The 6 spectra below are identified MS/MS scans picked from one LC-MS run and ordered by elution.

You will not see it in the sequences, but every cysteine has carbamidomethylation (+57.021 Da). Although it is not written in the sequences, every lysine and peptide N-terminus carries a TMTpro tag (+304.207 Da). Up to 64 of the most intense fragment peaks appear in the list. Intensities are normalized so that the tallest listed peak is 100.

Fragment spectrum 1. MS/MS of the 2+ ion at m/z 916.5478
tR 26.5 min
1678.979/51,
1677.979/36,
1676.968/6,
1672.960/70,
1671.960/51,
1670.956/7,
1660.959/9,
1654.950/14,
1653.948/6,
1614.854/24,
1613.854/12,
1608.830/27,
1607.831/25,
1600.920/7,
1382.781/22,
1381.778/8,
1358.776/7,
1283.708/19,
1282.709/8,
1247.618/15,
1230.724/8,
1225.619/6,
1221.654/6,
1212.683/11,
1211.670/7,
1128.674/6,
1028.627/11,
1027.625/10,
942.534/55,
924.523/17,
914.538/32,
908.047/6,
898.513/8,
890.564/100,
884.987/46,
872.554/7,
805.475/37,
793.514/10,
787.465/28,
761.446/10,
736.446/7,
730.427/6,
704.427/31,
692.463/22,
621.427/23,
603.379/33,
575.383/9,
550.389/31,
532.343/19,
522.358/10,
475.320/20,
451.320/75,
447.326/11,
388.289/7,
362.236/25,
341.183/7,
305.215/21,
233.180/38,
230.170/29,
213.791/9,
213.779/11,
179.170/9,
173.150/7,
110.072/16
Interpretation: GLGATTHPTAAVK [99%]
Assignments:
1678.979/51 (?),
1677.979/36 (?),
1676.968/6 (?),
1672.960/70 (?),
1671.960/51 (?),
1670.956/7 (?),
1660.959/9 (?),
1654.950/14 (?),
1653.948/6 (?),
1614.854/24 (?),
1613.854/12 (?),
1608.830/27 (?),
1607.831/25 (?),
1600.920/7 (?),
1382.781/22 (?),
1381.778/8 (b12),
1358.776/7 (?),
1283.708/19 (?),
1282.709/8 (b11),
1247.618/15 (?),
1230.724/8 (?),
1225.619/6 (?),
1221.654/6 (?),
1212.683/11 (y9-NH3),
1211.670/7 (b10),
1128.674/6 (y8),
1028.627/11 (y7 iso1),
1027.625/10 (y7),
942.534/55 (b7),
924.523/17 (b7-H2O),
914.538/32 (a7),
908.047/6 (?),
898.513/8 (?),
890.564/100 (y6),
884.987/46 (?),
872.554/7 (y6-H2O),
805.475/37 (b6),
793.514/10 (y5),
787.465/28 (b6-H2O),
761.446/10 (?),
736.446/7 (?),
730.427/6 (?),
704.427/31 (b5),
692.463/22 (y4),
621.427/23 (y3),
603.379/33 (b4),
575.383/9 (a4),
550.389/31 (y2),
532.343/19 (b3),
522.358/10 (?),
475.320/20 (b2),
451.320/75 (y1),
447.326/11 (a2),
388.289/7 (?),
362.236/25 (b1),
341.183/7 (internal-PTAA),
305.215/21 (cleaved tag),
233.180/38 (?),
230.170/29 (?),
213.791/9 (?),
213.779/11 (?),
179.170/9 (?),
173.150/7 (?),
110.072/16 (H immonium)

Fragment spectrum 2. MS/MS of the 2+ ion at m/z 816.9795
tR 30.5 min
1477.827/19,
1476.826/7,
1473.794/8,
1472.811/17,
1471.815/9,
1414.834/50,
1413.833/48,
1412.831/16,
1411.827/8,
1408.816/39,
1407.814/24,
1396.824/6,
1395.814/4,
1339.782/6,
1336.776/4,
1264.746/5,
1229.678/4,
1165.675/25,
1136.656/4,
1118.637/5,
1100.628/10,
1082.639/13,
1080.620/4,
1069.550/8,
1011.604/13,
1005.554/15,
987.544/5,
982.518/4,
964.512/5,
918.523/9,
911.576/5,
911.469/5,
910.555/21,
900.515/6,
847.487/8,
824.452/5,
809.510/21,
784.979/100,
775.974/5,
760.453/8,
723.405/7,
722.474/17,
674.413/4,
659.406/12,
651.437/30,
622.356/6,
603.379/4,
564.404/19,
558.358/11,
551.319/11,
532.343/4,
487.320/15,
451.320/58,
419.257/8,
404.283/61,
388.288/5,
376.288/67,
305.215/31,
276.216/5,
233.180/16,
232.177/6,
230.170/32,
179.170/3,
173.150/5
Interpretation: VM[Oxidation]ATTSASLK [99%]
Assignments:
1477.827/19 (?),
1476.826/7 (?),
1473.794/8 (?),
1472.811/17 (?),
1471.815/9 (?),
1414.834/50 (?),
1413.833/48 (?),
1412.831/16 (?),
1411.827/8 (?),
1408.816/39 (?),
1407.814/24 (?),
1396.824/6 (?),
1395.814/4 (?),
1339.782/6 (?),
1336.776/4 (?),
1264.746/5 (?),
1229.678/4 (y9),
1165.675/25 (y9-CH4SO),
1136.656/4 (?),
1118.637/5 (b9-CH4SO),
1100.628/10 (?),
1082.639/13 (y8),
1080.620/4 (?),
1069.550/8 (b8),
1011.604/13 (y7),
1005.554/15 (b8-CH4SO),
987.544/5 (?),
982.518/4 (b7),
964.512/5 (b7-H2O),
918.523/9 (b7-CH4SO),
911.576/5 (?),
911.469/5 (?),
910.555/21 (y6),
900.515/6 (?),
847.487/8 (b6-CH4SO),
824.452/5 (b5),
809.510/21 (y5),
784.979/100 (prec-CH4SO^2),
775.974/5 (?),
760.453/8 (b5-CH4SO),
723.405/7 (b4),
722.474/17 (y4),
674.413/4 (?),
659.406/12 (b4-CH4SO),
651.437/30 (y3),
622.356/6 (b3),
603.379/4 (?),
564.404/19 (y2),
558.358/11 (b3-CH4SO),
551.319/11 (b2),
532.343/4 (?),
487.320/15 (b2-CH4SO),
451.320/58 (y1),
419.257/8 (?),
404.283/61 (b1),
388.288/5 (?),
376.288/67 (a1),
305.215/31 (cleaved tag),
276.216/5 (?),
233.180/16 (?),
232.177/6 (?),
230.170/32 (?),
179.170/3 (?),
173.150/5 (?)

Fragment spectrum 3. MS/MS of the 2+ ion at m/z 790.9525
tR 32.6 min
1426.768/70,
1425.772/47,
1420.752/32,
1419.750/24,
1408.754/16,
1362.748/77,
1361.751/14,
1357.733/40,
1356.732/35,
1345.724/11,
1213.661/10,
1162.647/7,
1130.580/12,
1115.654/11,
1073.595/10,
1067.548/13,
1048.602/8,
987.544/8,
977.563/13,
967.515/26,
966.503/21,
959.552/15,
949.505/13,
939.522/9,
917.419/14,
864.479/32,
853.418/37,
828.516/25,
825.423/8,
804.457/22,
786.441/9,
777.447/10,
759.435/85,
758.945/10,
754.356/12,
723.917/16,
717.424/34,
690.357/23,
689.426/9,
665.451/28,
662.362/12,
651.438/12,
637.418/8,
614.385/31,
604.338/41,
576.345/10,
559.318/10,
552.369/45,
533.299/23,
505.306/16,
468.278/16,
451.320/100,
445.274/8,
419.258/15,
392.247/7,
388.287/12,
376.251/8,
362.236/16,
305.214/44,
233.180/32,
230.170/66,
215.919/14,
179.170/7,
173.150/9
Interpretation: NNALSYYK [99%]
Assignments:
1426.768/70 (?),
1425.772/47 (?),
1420.752/32 (?),
1419.750/24 (?),
1408.754/16 (?),
1362.748/77 (?),
1361.751/14 (?),
1357.733/40 (?),
1356.732/35 (?),
1345.724/11 (?),
1213.661/10 (?),
1162.647/7 (y7),
1130.580/12 (b7),
1115.654/11 (?),
1073.595/10 (?),
1067.548/13 (?),
1048.602/8 (y6),
987.544/8 (?),
977.563/13 (y5),
967.515/26 (b6),
966.503/21 (?),
959.552/15 (y5-H2O),
949.505/13 (b6-H2O),
939.522/9 (a6),
917.419/14 (?),
864.479/32 (y4),
853.418/37 (?),
828.516/25 (?),
825.423/8 (?),
804.457/22 (b5),
786.441/9 (b5-H2O),
777.447/10 (y3),
759.435/85 (y3-H2O),
758.945/10 (?),
754.356/12 (?),
723.917/16 (?),
717.424/34 (b4),
690.357/23 (?),
689.426/9 (a4),
665.451/28 (?),
662.362/12 (?),
651.438/12 (?),
637.418/8 (?),
614.385/31 (y2),
604.338/41 (b3),
576.345/10 (a3),
559.318/10 (?),
552.369/45 (?),
533.299/23 (b2),
505.306/16 (a2),
468.278/16 (?),
451.320/100 (y1),
445.274/8 (?),
419.258/15 (b1),
392.247/7 (?),
388.287/12 (?),
376.251/8 (?),
362.236/16 (?),
305.214/44 (cleaved tag),
233.180/32 (?),
230.170/66 (?),
215.919/14 (?),
179.170/7 (?),
173.150/9 (?)

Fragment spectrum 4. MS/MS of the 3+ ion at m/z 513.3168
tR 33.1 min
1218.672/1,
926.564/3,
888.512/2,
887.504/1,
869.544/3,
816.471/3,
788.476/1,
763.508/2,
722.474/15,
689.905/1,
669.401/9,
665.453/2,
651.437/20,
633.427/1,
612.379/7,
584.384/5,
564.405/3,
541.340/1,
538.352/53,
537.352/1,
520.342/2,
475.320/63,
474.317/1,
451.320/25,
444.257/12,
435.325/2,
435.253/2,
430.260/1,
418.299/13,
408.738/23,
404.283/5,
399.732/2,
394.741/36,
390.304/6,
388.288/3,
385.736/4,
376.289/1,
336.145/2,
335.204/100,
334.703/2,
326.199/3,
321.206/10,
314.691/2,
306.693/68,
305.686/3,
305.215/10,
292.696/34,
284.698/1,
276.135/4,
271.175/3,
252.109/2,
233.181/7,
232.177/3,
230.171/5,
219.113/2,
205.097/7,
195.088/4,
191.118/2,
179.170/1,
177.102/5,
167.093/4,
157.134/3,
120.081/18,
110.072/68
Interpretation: IGHGFALSK [99%]
Assignments:
1218.672/1 (?),
926.564/3 (y6),
888.512/2 (b6 iso1),
887.504/1 (b6),
869.544/3 (y5),
816.471/3 (b5),
788.476/1 (a5),
763.508/2 (?),
722.474/15 (y4),
689.905/1 (?),
669.401/9 (b4),
665.453/2 (?),
651.437/20 (y3),
633.427/1 (y3-H2O),
612.379/7 (b3),
584.384/5 (a3),
564.405/3 (?),
541.340/1 (?),
538.352/53 (y2),
537.352/1 (?),
520.342/2 (y2-H2O),
475.320/63 (b2),
474.317/1 (?),
451.320/25 (y1),
444.257/12 (b6^2),
435.325/2 (?),
435.253/2 (b6-H2O^2),
430.260/1 (?),
418.299/13 (b1),
408.738/23 (b5^2),
404.283/5 (?),
399.732/2 (b5-H2O^2),
394.741/36 (?),
390.304/6 (a1),
388.288/3 (?),
385.736/4 (?),
376.289/1 (?),
336.145/2 (?),
335.204/100 (b4^2),
334.703/2 (?),
326.199/3 (b4-H2O^2),
321.206/10 (?),
314.691/2 (?),
306.693/68 (b3^2),
305.686/3 (?),
305.215/10 (cleaved tag),
292.696/34 (?),
284.698/1 (?),
276.135/4 (internal-GFA),
271.175/3 (?),
252.109/2 (internal-GHG),
233.181/7 (?),
232.177/3 (?),
230.171/5 (?),
219.113/2 (internal-FA),
205.097/7 (internal-GF),
195.088/4 (internal-GH),
191.118/2 (internal-FA-CO),
179.170/1 (?),
177.102/5 (internal-GF-CO),
167.093/4 (internal-GH-CO),
157.134/3 (?),
120.081/18 (F immonium),
110.072/68 (H immonium)

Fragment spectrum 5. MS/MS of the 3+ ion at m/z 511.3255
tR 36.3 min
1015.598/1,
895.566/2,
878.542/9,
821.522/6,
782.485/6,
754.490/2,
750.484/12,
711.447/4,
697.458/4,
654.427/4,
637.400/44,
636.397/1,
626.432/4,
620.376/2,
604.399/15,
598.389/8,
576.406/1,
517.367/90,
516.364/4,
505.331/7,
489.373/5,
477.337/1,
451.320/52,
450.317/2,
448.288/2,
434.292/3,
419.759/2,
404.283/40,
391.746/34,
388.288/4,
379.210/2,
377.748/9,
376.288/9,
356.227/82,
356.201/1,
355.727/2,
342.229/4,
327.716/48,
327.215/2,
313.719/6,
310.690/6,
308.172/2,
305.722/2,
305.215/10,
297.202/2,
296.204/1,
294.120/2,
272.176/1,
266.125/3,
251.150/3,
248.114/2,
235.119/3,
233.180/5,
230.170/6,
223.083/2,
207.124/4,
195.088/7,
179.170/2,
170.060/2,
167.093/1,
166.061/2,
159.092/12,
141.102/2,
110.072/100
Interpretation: VLHGALWK [99%]
Assignments:
1015.598/1 (y6),
895.566/2 (b6),
878.542/9 (y5),
821.522/6 (y4),
782.485/6 (b5),
754.490/2 (a5),
750.484/12 (y3),
711.447/4 (b4),
697.458/4 (?),
654.427/4 (b3),
637.400/44 (y2),
636.397/1 (?),
626.432/4 (a3),
620.376/2 (y2-NH3),
604.399/15 (?),
598.389/8 (?),
576.406/1 (?),
517.367/90 (b2),
516.364/4 (?),
505.331/7 (?),
489.373/5 (a2),
477.337/1 (?),
451.320/52 (y1),
450.317/2 (?),
448.288/2 (b6^2),
434.292/3 (y1-NH3),
419.759/2 (?),
404.283/40 (b1),
391.746/34 (b5^2),
388.288/4 (?),
379.210/2 (internal-LHGA),
377.748/9 (?),
376.288/9 (a1),
356.227/82 (b4^2),
356.201/1 (?),
355.727/2 (?),
342.229/4 (?),
327.716/48 (b3^2),
327.215/2 (?),
313.719/6 (?),
310.690/6 (y2-NH3^2),
308.172/2 (internal-LHG),
305.722/2 (?),
305.215/10 (cleaved tag),
297.202/2 (?),
296.204/1 (?),
294.120/2 (?),
272.176/1 (?),
266.125/3 (internal-HGA),
251.150/3 (internal-LH),
248.114/2 (?),
235.119/3 (?),
233.180/5 (?),
230.170/6 (?),
223.083/2 (?),
207.124/4 (?),
195.088/7 (internal-HG),
179.170/2 (?),
170.060/2 (?),
167.093/1 (internal-HG-CO),
166.061/2 (?),
159.092/12 (W immonium),
141.102/2 (?),
110.072/100 (H immonium)

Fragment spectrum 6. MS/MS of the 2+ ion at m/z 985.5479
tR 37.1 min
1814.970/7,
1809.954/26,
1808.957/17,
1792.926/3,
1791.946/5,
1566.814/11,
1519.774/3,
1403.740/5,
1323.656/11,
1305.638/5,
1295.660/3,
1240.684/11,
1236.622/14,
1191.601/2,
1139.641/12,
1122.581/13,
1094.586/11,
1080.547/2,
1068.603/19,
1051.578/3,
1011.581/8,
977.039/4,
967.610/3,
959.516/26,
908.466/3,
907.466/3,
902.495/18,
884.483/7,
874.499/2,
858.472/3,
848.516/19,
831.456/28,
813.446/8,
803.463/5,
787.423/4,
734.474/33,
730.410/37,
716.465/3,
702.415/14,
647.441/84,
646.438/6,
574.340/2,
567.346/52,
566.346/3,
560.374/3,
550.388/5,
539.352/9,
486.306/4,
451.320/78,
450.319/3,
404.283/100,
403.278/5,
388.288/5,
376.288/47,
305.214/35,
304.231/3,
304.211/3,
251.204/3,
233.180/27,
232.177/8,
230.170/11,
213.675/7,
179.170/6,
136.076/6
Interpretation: VYYTAGYNSPVK [99%]
Assignments:
1814.970/7 (?),
1809.954/26 (?),
1808.957/17 (?),
1792.926/3 (?),
1791.946/5 (?),
1566.814/11 (y11),
1519.774/3 (b11),
1403.740/5 (y10),
1323.656/11 (b9),
1305.638/5 (b9-H2O),
1295.660/3 (a9),
1240.684/11 (y9),
1236.622/14 (b8),
1191.601/2 (?),
1139.641/12 (y8),
1122.581/13 (b7),
1094.586/11 (a7),
1080.547/2 (?),
1068.603/19 (y7),
1051.578/3 (y7-NH3),
1011.581/8 (y6),
977.039/4 (prec-NH3^2),
967.610/3 (?),
959.516/26 (b6),
908.466/3 (?),
907.466/3 (?),
902.495/18 (b5),
884.483/7 (b5-H2O),
874.499/2 (a5),
858.472/3 (?),
848.516/19 (y5),
831.456/28 (b4),
813.446/8 (b4-H2O),
803.463/5 (a4),
787.423/4 (?),
734.474/33 (y4),
730.410/37 (b3),
716.465/3 (y4-H2O),
702.415/14 (a3),
647.441/84 (y3),
646.438/6 (?),
574.340/2 (?),
567.346/52 (b2),
566.346/3 (?),
560.374/3 (?),
550.388/5 (y2),
539.352/9 (a2),
486.306/4 (?),
451.320/78 (y1),
450.319/3 (?),
404.283/100 (b1),
403.278/5 (?),
388.288/5 (?),
376.288/47 (a1),
305.214/35 (cleaved tag),
304.231/3 (?),
304.211/3 (?),
251.204/3 (?),
233.180/27 (?),
232.177/8 (?),
230.170/11 (?),
213.675/7 (?),
179.170/6 (?),
136.076/6 (Y immonium)

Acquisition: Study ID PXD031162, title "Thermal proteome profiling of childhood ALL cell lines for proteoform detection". Biological source: Homo sapiens. The sample: material: cells; health: childhood B cell precursor acute lymphoblastic leukemia; extract: soluble protein after heat treatment; fraction: 56. The proteins were cleaved with trypsin. Instrument: Q Exactive HF; fragmentation: HCD.